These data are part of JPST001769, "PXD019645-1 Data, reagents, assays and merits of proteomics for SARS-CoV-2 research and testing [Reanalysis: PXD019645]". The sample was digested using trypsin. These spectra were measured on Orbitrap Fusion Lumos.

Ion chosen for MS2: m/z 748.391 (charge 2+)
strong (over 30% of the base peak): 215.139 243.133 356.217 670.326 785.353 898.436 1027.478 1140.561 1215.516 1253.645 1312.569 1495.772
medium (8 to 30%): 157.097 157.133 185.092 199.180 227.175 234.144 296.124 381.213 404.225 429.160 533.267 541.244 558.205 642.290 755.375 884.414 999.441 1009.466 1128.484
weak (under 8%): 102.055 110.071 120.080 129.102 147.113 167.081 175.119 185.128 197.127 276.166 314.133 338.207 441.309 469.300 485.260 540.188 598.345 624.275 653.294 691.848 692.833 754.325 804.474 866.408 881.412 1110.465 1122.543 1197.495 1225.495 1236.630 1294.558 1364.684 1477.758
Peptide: LELLELDHEQTR
ID confidence: 99%
Modified residues: none
Molecular formula: C64H106N18O23
Intensity explained: 63%
Order not fixed by the main ion series: none
Assignments: 102.055 immonium E | 110.071 immonium H | 175.119 y1 | 199.180 int LL-CO | 215.139 a2 | 227.175 int LL | 243.133 b2 | 276.166 y2 | 338.207 b3-H2O | 356.217 b3 | 404.225 y3 | 441.309 a4 | 469.300 b4 | 485.260 int ELLE | 533.267 y4 | 598.345 b5 | 653.294 y5-NH3 | 670.326 y5 | 691.848 y11++ | 785.353 y6 | 881.412 y7-NH3 | 898.436 y7 | 1009.466 y8-H2O | 1027.478 y8 | 1122.543 y9-H2O | 1140.561 y9 | 1236.630 y10-NH3 | 1253.645 y10 | 1364.684 y11-H2O | 1495.772 precursor